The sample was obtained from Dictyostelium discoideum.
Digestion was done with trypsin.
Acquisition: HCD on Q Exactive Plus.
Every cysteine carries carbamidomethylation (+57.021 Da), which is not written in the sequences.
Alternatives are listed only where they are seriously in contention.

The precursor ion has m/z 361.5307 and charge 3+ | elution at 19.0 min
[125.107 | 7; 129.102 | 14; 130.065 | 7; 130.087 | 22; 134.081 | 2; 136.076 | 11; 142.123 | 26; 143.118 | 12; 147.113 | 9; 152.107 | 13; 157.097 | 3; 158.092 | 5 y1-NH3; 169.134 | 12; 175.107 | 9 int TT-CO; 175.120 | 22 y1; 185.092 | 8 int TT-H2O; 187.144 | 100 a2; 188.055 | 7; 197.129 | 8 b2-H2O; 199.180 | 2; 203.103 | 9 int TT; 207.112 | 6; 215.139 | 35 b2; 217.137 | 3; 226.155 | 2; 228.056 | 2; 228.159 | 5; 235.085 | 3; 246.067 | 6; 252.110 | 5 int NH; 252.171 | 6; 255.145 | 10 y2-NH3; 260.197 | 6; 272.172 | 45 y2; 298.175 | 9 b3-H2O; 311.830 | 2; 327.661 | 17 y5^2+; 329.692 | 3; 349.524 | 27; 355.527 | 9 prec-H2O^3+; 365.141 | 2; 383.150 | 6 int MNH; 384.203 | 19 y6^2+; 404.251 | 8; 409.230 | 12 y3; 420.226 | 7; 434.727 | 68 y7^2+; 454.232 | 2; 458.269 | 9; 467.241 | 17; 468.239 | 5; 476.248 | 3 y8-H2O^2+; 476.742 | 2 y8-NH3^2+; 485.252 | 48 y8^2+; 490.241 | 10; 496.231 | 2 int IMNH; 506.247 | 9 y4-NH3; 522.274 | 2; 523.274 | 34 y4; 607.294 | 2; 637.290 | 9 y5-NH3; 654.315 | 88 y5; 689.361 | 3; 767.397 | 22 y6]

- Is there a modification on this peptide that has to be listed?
  Negative.

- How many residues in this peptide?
  The peptide is 9 residues long.

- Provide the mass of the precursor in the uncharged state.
  First m/z − 1.00728, then × 3: 1081.570 Da.

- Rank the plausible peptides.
  LTTIMNHPR (prob. 0.99)

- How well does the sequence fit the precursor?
  Error in ppm: 0.0 (calculated m/z 361.5307).

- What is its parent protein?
  Small ribosomal subunit protein uS13 (rps18, Q869U7), residues 69 to 77.